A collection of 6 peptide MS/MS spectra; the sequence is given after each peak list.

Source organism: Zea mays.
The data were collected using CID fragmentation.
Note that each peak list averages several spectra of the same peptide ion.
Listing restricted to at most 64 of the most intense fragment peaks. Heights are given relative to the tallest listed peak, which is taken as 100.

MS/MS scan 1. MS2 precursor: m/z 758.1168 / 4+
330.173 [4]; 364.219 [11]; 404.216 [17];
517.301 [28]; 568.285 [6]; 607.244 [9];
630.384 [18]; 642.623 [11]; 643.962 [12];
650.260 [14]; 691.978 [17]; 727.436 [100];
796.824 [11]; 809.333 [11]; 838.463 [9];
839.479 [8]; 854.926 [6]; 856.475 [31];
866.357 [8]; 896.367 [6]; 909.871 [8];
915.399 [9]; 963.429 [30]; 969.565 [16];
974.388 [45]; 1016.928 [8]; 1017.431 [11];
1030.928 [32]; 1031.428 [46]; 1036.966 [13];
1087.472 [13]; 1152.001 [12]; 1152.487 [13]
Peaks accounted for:
364.219 → y7²⁺
404.216 → y4
517.301 → y5
630.384 → y6
727.436 → y7
796.824 → b15²⁺
838.463 → y8-H2O
839.479 → y8-H2O+i
856.475 → y8
909.871 → b17²⁺
969.565 → y9
974.388 → b18²⁺
1030.928 → b19²⁺
1031.428 → b19²⁺+i
1087.472 → b20²⁺
1152.001 → b21²⁺
1152.487 → b21²⁺+i
Peptide matches:
- GC(cam)DGVIHTASPMHDNPEEIIEPIIAGTR (90%)
Theoretical neutral mass: 3028.4383 Da
Order not shown by the fragments: G1-N15, P16-E17, A25-R28

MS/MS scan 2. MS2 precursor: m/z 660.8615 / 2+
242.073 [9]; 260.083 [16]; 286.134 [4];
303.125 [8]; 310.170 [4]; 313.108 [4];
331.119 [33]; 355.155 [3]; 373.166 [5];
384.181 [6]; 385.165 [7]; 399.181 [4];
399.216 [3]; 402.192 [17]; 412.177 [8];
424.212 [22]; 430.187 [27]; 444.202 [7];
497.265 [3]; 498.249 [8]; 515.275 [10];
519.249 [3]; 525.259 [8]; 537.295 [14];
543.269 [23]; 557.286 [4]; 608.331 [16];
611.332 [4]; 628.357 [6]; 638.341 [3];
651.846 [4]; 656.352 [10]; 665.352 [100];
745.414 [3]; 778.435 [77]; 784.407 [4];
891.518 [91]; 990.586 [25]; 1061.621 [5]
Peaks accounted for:
242.073 → b3-H2O
260.083 → b3
286.134 → internal-DAV
303.125 → a4
310.170 → y2
313.108 → b4-H2O
331.119 → b4
373.166 → internal-SDAV
399.216 → internal-DAVL
402.192 → a5
412.177 → b5-H2O
424.212 → y4
430.187 → b5
515.275 → a6
525.259 → b6-H2O
537.295 → y5
543.269 → b6
608.331 → y6
628.357 → a7
638.341 → b7-H2O
651.846 → parent-H2O²⁺
656.352 → b7
665.352 → y7
778.435 → y8
784.407 → b9
891.518 → y9
990.586 → y10
1061.621 → y11
Peptide matches:
- GSDAVLLGAIGGYK (99%)
Theoretical neutral mass: 1319.7085 Da
Order not shown by the fragments: G1-D3, Y13-K14

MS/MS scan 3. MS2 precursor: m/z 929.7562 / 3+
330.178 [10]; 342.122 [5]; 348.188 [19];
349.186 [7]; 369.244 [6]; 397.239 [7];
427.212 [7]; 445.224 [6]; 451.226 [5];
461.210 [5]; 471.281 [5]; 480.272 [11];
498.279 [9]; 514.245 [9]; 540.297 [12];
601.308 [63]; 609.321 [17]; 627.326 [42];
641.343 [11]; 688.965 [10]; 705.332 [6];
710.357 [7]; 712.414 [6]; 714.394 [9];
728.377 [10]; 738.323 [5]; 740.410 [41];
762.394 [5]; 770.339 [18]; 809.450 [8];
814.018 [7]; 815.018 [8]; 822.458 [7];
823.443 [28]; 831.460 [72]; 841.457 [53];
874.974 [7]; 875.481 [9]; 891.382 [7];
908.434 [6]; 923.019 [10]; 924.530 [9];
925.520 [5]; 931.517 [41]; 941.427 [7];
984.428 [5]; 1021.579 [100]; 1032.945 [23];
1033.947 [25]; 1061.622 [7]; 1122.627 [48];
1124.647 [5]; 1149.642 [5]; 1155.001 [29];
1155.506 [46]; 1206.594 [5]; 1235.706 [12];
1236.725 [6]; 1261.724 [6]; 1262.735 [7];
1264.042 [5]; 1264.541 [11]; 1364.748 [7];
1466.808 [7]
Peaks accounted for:
330.178 → b3-H2O
348.188 → b3
349.186 → b3+i
461.210 → b4-H2O
480.272 → y4
705.332 → b6-H2O
814.018 → y22³⁺
891.382 → y16²⁺
941.427 → y8
984.428 → y18²⁺
1032.945 → y19²⁺
1155.001 → y21²⁺
1155.506 → y21²⁺+i
1264.042 → y23²⁺
1264.541 → y23²⁺+i
Peptide matches:
- FLSMPFPDASFDGAYSIEATC(cam)HAPR (90%)
Theoretical neutral mass: 2786.2469 Da
Order not shown by the fragments: F1-L2, P5-F6, D8-A9, S10-I17, E18-C21, H22-R25

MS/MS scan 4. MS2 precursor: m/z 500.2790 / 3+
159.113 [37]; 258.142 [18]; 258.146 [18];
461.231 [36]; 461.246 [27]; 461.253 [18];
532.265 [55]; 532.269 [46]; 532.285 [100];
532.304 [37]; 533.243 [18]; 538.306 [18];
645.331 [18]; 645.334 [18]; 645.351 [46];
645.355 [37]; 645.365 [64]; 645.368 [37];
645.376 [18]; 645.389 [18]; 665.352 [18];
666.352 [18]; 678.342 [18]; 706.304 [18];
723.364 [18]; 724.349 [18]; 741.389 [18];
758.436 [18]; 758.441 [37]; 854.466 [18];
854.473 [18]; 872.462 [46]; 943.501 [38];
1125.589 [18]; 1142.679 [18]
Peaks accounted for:
258.146 → b3
461.231 → y5
532.269 → y6
538.306 → b7-H2O
645.355 → y7
723.364 → b9-H2O
724.349 → b9-NH3
741.389 → b9
758.441 → y8
854.473 → b10
872.462 → y9
943.501 → y10
1125.589 → y13-NH3
Peptide matches:
- GISVGAAANLLAAGGEK (90%)
Theoretical neutral mass: 1497.8151 Da
Order not shown by the fragments: G1-S3, V4-A7, A13-K17

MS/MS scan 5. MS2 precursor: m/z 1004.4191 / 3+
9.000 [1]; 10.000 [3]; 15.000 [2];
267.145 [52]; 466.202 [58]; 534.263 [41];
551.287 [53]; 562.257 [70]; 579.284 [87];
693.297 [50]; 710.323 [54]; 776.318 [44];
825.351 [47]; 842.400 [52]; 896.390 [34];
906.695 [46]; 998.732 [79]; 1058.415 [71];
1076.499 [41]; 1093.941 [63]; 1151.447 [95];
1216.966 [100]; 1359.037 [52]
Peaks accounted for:
267.145 → a2
466.202 → b4
551.287 → a5
562.257 → b5-NH3
579.284 → b5
693.297 → b6-NH3
710.323 → b6
776.318 → y14²⁺
825.351 → b7
842.400 → y8
896.390 → b8
998.732 → parent-NH3³⁺
1058.415 → y19²⁺
1076.499 → y10
1093.941 → y20²⁺
1151.447 → y21²⁺
1216.966 → y22²⁺
1359.037 → y25²⁺
Peptide matches:
- FFGNLMDAGM(ox)C(cam)SIC(cam)GEESFGTGSDHIR (90%)
Theoretical neutral mass: 3010.2354 Da
Order not shown by the fragments: G3-N4, G9-I13, C14-E17, S18-F19, G20-R27

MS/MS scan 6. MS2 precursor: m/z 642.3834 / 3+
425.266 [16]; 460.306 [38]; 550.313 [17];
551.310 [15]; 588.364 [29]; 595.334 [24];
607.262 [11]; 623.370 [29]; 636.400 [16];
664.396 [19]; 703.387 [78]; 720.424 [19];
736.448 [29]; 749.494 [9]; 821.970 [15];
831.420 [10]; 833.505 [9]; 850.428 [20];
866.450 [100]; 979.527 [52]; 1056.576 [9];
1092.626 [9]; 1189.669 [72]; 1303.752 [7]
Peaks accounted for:
460.306 → y4
550.313 → internal-PEILP
588.364 → y5
595.334 → y10²⁺
623.370 → b6
703.387 → y6
736.448 → b7
833.505 → b8
866.450 → y7
979.527 → y8
1092.626 → y9
1189.669 → y10
Peptide matches:
- GLLPEILPLLYDQTVIK (99%)
Theoretical neutral mass: 1924.1285 Da
Order not shown by the fragments: G1-I6, T14-K17